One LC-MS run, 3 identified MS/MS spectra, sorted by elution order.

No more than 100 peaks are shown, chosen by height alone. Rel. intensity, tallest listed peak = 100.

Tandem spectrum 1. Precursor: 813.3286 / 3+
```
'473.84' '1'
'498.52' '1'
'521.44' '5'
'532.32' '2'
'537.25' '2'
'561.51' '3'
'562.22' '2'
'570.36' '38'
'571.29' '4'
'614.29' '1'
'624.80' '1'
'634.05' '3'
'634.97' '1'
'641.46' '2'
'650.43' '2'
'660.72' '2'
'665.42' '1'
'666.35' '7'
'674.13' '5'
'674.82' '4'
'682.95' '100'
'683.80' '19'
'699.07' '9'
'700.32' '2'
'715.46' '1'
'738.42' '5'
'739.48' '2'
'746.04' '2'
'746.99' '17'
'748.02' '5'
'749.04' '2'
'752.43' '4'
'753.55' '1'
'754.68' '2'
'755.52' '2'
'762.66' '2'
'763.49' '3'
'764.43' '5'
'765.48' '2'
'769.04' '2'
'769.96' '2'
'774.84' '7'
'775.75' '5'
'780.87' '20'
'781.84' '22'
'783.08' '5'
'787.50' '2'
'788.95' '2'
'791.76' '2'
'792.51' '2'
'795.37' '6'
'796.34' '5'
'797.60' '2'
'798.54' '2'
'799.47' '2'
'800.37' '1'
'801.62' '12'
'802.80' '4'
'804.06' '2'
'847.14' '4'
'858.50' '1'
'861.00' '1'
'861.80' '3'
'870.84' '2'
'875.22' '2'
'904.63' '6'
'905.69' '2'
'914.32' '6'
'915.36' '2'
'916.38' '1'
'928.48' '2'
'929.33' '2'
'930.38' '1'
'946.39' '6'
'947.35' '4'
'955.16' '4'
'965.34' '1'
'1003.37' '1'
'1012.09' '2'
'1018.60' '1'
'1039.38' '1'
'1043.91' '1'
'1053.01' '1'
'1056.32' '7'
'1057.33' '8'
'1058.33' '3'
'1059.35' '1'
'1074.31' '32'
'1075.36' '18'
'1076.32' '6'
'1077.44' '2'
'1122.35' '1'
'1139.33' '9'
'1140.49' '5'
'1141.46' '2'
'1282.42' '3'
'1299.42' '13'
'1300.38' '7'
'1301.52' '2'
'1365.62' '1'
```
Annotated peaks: y5 = 532.32, y10++ = 570.36, b13++ = 650.43, y12++ = 682.95, y6 or b14++ = 699.07, y13++ = 746.99, parent-H3PO4+++ = 780.87, b9 = 875.22, y8 = 914.32, y8 isotope = 915.36, y18++ = 1012.09, b11-NH3 = 1057.33, b11-NH3 isotope = 1058.33, b11 = 1074.31, b11 isotope = 1075.36, y10 = 1139.33, y10 isotope = 1140.49, b13 = 1299.42, b13 isotope = 1300.38
Interpretation: DGGGENTDEAQPQPQSQS[+79.9663]PSSNK - 0.85 / DGGGENTDEAQPQPQS[+79.9663]QSPSSNK - 0.05
Mass error: -1.1 ppm; Protein's organism: Mus musculus

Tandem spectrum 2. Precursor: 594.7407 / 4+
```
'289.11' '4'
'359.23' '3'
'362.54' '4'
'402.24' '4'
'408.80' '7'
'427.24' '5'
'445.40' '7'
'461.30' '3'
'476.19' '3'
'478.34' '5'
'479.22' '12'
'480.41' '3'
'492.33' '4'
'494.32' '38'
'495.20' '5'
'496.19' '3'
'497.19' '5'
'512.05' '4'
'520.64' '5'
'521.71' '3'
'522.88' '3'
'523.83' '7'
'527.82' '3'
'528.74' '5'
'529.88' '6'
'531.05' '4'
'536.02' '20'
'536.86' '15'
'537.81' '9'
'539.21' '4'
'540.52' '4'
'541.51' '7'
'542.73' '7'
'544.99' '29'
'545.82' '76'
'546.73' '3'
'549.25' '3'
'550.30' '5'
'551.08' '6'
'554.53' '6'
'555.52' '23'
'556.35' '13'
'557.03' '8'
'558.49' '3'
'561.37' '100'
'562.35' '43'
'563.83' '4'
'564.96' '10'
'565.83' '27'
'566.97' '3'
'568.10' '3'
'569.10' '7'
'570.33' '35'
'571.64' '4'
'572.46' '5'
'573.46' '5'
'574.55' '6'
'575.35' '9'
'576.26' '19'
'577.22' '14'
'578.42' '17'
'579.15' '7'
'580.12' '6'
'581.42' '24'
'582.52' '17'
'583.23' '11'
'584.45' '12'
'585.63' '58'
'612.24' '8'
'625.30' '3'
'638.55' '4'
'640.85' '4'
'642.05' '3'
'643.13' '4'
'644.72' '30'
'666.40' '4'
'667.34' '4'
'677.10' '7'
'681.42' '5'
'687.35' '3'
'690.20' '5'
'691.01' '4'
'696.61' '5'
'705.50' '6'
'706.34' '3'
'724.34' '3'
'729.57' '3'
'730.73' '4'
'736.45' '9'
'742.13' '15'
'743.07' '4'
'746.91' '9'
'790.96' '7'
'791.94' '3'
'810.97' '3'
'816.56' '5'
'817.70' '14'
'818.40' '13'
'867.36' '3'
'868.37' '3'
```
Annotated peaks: y4 = 476.19, parent-H3PO4++++ = 570.33, y16+++ = 644.72, y12++ = 736.45, b7 = 742.13, b7 isotope = 743.07, y13++ = 817.70
Interpretation: EGEEPTVYS[+79.9663]DDEEPKDETAR - 0.90 / EGEEPTVY[+79.9663]SDDEEPKDETAR - 0.05
Mass error: +0.5 ppm; Protein's organism: Mus musculus

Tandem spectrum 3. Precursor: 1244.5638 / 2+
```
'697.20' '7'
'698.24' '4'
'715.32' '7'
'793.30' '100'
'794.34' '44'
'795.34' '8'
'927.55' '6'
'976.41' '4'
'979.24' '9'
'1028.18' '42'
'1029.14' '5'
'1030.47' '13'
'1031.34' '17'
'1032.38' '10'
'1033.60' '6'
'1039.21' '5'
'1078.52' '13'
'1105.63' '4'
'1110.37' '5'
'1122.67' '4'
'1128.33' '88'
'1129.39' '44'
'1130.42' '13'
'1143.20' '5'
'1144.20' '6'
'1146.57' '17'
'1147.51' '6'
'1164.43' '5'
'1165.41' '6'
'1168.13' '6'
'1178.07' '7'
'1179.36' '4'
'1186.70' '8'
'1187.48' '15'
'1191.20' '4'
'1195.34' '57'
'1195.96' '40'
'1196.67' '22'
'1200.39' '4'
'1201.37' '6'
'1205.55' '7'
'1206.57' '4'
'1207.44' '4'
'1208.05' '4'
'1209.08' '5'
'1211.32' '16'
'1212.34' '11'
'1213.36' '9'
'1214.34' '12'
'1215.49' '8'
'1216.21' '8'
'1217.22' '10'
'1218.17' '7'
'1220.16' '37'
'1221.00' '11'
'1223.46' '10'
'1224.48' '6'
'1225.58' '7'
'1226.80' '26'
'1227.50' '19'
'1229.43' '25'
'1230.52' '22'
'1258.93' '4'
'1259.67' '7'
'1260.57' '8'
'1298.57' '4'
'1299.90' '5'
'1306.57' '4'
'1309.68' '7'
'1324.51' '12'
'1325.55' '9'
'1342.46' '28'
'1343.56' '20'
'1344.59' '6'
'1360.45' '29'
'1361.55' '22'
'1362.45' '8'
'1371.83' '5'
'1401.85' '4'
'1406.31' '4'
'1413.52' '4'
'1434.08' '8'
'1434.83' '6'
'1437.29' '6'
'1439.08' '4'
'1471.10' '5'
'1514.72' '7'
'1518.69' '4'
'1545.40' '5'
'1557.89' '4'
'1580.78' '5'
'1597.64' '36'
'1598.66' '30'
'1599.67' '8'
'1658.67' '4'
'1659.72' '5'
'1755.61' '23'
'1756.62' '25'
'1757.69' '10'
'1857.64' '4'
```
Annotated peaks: b8-H2O = 715.32, y7 = 793.30, y7 isotope = 794.34, y20++ = 1028.18, y10-H3PO4 = 1030.47, y9 = 1031.34, y9 isotope = 1032.38, y21++ = 1078.52, y10-H2O = 1110.37, y10 = 1128.33, y10 isotope = 1129.39, b13 = 1146.57, b13 isotope = 1147.51, parent-H3PO4++ = 1195.34, y11-H2O = 1211.32, y11-H2O isotope = 1212.34, y11 = 1229.43, y11 isotope = 1230.52, y12-H2O = 1324.51, y12-H2O isotope = 1325.55, y12 = 1342.46, y12 isotope = 1343.56, b15 = 1360.45, b15 isotope = 1361.55, y13 = 1413.52, b18-H3PO4 = 1597.64, b18-H3PO4 isotope = 1598.66, y16 = 1658.67, y17 = 1755.61, y17 isotope = 1756.62
Interpretation: SGTSTPTTPGSTAITPGT[+79.9663]PPSYSSR - 0.90
Mass error: -1.4 ppm; Protein's organism: Mus musculus

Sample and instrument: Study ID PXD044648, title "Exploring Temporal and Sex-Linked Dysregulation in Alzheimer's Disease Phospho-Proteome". The sample material stems from Mus musculus. Global hippocampal phosphoproteome profiling of the 5XFAD familial Alzheimer's disease mouse model versus wild-type mice across three ages (three, six and nine months) with equal numbers of males and females. These runs belong to the nine-month time point. Hippocampus lysed in 2% SDS with protease/phosphatase inhibitors, FASP digestion with LysC/trypsin, C18 desalting, TiO2 phosphopeptide enrichment; 300 ng injected, randomized; NanoAcquity UPLC with Orbitrap Elite LC-MS/MS. Experimental condition: material: hippocampus; time: 9 months of age; extract: TiO2-enriched phosphopeptides. Digested with trypsin. Recorded with CID fragmentation (instrument: LTQ Orbitrap Elite). Fragment tolerance: 0.5 m/z.